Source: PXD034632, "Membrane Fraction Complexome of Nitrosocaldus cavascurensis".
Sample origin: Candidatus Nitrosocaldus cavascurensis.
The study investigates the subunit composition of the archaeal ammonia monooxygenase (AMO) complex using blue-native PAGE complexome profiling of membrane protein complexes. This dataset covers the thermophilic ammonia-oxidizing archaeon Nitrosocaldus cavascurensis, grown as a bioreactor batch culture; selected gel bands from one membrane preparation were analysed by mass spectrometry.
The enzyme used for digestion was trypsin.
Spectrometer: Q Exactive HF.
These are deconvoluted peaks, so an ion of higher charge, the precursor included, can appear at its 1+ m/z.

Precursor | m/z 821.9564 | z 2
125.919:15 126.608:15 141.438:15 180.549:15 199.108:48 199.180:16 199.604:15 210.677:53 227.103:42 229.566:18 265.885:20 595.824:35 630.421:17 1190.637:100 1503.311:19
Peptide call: LIPEPTAAALAYGLDK
Conf.: 60%
Lower-ranked matches: none in contention
Peak labels:
1190.637 y12
595.824 y12++
199.180 a2